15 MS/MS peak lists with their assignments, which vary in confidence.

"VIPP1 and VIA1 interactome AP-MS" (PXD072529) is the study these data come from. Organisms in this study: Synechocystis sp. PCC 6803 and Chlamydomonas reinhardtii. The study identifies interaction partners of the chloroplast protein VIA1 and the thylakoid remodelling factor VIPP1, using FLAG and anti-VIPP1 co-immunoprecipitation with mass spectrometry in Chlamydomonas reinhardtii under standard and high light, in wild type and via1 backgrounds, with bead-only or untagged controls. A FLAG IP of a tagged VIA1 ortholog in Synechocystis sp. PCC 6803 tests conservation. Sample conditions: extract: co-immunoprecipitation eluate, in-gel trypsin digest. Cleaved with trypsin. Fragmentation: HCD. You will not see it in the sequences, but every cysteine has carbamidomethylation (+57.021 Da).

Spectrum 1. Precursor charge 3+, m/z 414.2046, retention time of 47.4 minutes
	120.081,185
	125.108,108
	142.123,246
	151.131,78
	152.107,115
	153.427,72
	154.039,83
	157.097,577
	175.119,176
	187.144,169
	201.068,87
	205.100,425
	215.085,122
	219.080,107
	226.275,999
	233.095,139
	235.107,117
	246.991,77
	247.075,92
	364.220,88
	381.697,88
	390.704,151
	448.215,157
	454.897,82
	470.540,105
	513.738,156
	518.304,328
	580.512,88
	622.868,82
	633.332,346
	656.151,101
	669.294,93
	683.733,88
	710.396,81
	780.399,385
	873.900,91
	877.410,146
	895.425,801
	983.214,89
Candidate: LTMDFDTNKR (0.99)
Intensity explained: 53%
Fragment matches: {"175.12": "y1", "518.30": "y4", "633.33": "y5", "780.40": "y6", "390.70": "y6 2+", "895.43": "y7", "448.22": "y7 2+", "513.74": "y8 2+", "381.70": "y6-H2O 2+", "877.41": "y7-H2O", "187.14": "a2", "205.10": "int TM-CO", "215.09": "int TM-H2O", "219.08": "int MD-CO", "233.10": "int TM", "247.08": "int MD", "120.08": "imm F"}

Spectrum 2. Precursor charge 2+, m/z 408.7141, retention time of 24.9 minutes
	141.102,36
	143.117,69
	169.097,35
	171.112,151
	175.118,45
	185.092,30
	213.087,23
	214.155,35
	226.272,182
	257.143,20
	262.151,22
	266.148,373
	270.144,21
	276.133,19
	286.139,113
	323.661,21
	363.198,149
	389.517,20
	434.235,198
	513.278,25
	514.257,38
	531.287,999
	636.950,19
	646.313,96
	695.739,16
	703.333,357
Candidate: LGDPATSR (0.99)
Intensity explained: 91%
Fragment matches: {"175.12": "y1", "262.15": "y2", "363.20": "y3", "434.24": "y4", "531.29": "y5", "266.15": "y5 2+", "646.31": "y6", "323.66": "y6 2+", "703.33": "y7", "171.11": "b2", "286.14": "b3", "513.28": "y5-H2O", "514.26": "y5-NH3", "257.14": "y5-H2O 2+", "143.12": "a2", "141.10": "int PA-CO", "169.10": "int PA", "185.09": "int DP-CO", "213.09": "int DP", "270.14": "int PAT"}

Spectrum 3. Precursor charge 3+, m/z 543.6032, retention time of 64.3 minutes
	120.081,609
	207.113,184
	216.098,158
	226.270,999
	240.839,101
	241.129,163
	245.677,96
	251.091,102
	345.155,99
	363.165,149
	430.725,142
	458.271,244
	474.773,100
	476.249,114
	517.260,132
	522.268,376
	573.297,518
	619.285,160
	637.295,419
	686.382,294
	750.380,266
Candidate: FSQLTSSQLDTVM(+15.99)R (0.90)
Intensity explained: 66%
Fragment matches: {"522.27": "y4", "637.30": "y5", "750.38": "y6", "363.17": "b3", "476.25": "b4", "458.27": "y4-CH4SO", "573.30": "y5-CH4SO", "619.29": "y5-H2O", "686.38": "y6-CH4SO", "345.16": "b3-H2O", "207.11": "a2", "216.10": "int SQ", "120.08": "imm F"}

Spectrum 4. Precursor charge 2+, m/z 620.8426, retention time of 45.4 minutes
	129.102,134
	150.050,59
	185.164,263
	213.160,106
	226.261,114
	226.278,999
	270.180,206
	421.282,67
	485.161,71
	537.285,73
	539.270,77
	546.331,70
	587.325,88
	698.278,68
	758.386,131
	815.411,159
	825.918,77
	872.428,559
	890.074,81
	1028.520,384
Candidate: VIGVGGGGGNALNR (0.90)
Intensity explained: 50%
Fragment matches: {"587.33": "y5", "758.39": "y8", "815.41": "y9", "872.43": "y10", "1028.52": "y12", "213.16": "b2", "270.18": "b3", "185.16": "a2"}

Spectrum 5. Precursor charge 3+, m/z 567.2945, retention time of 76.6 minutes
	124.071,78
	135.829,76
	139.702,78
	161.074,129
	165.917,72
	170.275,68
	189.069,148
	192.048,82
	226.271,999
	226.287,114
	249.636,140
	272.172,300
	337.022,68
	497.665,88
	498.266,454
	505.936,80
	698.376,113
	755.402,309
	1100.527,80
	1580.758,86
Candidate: GMLPSTTSAVGSLPEPR (0.90)
Intensity explained: 45%
Fragment matches: {"272.17": "y2", "498.27": "y4", "249.64": "y4 2+", "698.38": "y6", "755.40": "y7", "189.07": "b2", "161.07": "a2"}

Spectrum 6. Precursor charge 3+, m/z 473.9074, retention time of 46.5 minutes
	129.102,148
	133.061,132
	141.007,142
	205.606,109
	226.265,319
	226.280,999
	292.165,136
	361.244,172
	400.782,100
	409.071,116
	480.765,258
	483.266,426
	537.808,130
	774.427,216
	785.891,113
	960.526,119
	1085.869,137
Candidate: DCALSVYKPNPR (0.90)
Intensity explained: 27%
Fragment matches: {"483.27": "y4", "774.43": "y6", "960.53": "y8", "480.77": "y8 2+"}

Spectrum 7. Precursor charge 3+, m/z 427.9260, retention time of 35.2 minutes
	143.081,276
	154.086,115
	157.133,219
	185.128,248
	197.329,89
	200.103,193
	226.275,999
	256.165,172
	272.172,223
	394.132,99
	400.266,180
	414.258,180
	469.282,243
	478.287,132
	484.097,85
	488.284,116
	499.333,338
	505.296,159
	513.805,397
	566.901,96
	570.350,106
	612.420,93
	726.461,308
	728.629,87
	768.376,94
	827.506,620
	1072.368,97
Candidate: AALAQTNIVKPR (0.99)
Intensity explained: 69%
Fragment matches: {"272.17": "y2", "400.27": "y3", "499.33": "y4", "612.42": "y5", "726.46": "y6", "827.51": "y7", "414.26": "y7 2+", "478.29": "y8 2+", "513.81": "y9 2+", "570.35": "y10 2+", "143.08": "b2", "256.17": "b3", "469.28": "y8-H2O 2+", "505.30": "y9-NH3 2+", "157.13": "int AL-CO", "185.13": "int AL", "200.10": "int AQ"}

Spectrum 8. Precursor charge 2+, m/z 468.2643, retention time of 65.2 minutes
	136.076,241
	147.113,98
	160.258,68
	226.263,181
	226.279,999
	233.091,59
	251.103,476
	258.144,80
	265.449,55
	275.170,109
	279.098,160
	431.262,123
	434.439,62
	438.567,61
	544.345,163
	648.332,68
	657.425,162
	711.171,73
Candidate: DYLLGVQK (0.99)
Intensity explained: 50%
Fragment matches: {"147.11": "y1", "275.17": "y2", "431.26": "y4", "544.35": "y5", "657.43": "y6", "279.10": "b2", "258.14": "y2-NH3", "251.10": "a2", "136.08": "imm Y"}

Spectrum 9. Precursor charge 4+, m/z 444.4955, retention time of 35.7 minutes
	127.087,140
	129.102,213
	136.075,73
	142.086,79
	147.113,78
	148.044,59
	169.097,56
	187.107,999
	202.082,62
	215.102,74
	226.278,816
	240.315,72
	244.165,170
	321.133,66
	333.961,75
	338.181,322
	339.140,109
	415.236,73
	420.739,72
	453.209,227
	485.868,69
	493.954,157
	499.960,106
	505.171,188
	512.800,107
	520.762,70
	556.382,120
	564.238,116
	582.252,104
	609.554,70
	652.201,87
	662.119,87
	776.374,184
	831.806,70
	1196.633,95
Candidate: DVSNHVVLAM(+15.99)HALKPK (0.90)
Intensity explained: 36%
Fragment matches: {"147.11": "y1", "244.17": "y2", "556.38": "y5", "420.74": "y7 2+", "512.80": "y9 2+", "215.10": "b2", "129.10": "y1-H2O", "187.11": "a2", "339.14": "int SNH"}

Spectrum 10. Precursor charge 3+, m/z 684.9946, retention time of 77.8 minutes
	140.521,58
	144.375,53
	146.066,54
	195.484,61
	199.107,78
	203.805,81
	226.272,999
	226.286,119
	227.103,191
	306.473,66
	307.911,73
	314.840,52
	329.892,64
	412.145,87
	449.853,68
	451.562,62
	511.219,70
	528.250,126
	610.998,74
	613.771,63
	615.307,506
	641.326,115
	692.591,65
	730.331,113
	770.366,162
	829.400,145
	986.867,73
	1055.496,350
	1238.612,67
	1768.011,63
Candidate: QQGDVIEVEPEVDPEVDR (0.90)
Intensity explained: 44%
Fragment matches: {"615.31": "y5", "730.33": "y6", "829.40": "y7", "1055.50": "y9", "641.33": "b6", "770.37": "b7", "412.15": "b4-NH3", "511.22": "b5-NH3", "199.11": "int EP-CO", "227.10": "int EP"}

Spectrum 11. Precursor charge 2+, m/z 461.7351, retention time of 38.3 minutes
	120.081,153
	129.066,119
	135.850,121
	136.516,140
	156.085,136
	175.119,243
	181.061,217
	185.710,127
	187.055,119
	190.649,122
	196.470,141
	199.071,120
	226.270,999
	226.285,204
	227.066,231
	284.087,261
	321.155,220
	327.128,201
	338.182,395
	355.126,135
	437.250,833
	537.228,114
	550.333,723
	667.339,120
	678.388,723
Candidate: EDGAIVYR (0.99)
Intensity explained: 56%
Fragment matches: {"175.12": "y1", "338.18": "y2", "437.25": "y3", "550.33": "y4", "678.39": "y6", "321.16": "y2-NH3", "227.07": "b2-H2O", "284.09": "b3-H2O", "355.13": "b4-H2O", "129.07": "int GA"}

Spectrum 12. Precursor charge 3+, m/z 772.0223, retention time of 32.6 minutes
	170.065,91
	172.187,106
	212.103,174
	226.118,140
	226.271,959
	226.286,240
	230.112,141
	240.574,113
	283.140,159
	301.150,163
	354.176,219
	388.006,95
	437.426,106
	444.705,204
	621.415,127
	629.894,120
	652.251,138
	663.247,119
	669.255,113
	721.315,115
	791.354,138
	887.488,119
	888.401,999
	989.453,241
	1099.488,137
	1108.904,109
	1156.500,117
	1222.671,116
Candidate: ASAAASQPQQQEQTPAEEDTAR (0.60)
Fragment matches: {"791.35": "y7", "888.40": "y8", "444.71": "y8 2+", "989.45": "y9", "230.11": "b3", "301.15": "b4", "1099.49": "y10-H2O", "212.10": "b3-H2O", "283.14": "b4-H2O", "354.18": "b5-H2O", "226.12": "int QP"}

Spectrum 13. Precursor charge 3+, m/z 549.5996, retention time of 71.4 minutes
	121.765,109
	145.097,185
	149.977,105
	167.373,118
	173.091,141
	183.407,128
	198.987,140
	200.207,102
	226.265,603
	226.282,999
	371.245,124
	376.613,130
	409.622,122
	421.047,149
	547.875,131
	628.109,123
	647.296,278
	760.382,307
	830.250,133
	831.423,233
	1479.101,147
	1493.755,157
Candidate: TAGEEVTQALENAGEK (0.90)
Intensity explained: 25%
Fragment matches: {"647.30": "y6", "760.38": "y7", "831.42": "y8", "173.09": "b2", "145.10": "a2"}

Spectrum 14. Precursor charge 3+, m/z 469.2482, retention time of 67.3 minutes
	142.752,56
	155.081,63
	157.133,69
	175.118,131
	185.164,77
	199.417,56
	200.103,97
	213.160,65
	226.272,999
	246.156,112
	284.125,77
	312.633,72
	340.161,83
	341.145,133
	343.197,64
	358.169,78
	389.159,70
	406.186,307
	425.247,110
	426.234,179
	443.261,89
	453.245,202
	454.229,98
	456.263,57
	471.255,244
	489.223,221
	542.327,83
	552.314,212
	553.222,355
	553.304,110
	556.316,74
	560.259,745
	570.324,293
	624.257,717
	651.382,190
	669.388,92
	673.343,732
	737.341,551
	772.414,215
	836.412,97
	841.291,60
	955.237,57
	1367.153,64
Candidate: QATGIVVLAM(+15.99)CAR (0.99)
Intensity explained: 77%
Fragment matches: {"175.12": "y1", "246.16": "y2", "406.19": "y3", "553.22": "y4", "624.26": "y5", "312.63": "y5 2+", "737.34": "y6", "836.41": "y7", "200.10": "b2", "358.17": "b4", "471.26": "b5", "570.32": "b6", "669.39": "b7", "389.16": "y3-NH3", "489.22": "y4-CH4SO", "560.26": "y5-CH4SO", "673.34": "y6-CH4SO", "772.41": "y7-CH4SO", "284.13": "b3-NH3", "340.16": "b4-H2O", "341.15": "b4-NH3", "453.25": "b5-H2O", "454.23": "b5-NH3", "552.31": "b6-H2O", "651.38": "b7-H2O", "443.26": "a5", "542.33": "a6", "185.16": "int IV-CO", "213.16": "int IV", "343.20": "int ATGI"}

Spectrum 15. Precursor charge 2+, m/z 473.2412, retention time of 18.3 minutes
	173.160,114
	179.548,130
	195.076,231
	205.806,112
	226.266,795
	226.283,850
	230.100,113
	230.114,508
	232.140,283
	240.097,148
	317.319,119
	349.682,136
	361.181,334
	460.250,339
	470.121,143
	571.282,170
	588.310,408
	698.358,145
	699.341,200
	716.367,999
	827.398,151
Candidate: TQQQVEGR (0.99)
Intensity explained: 57%
Fragment matches: {"232.14": "y2", "361.18": "y3", "460.25": "y4", "588.31": "y5", "716.37": "y6", "230.11": "b2", "571.28": "y5-NH3", "698.36": "y6-H2O", "699.34": "y6-NH3", "349.68": "y6-H2O 2+", "827.40": "y7-NH3"}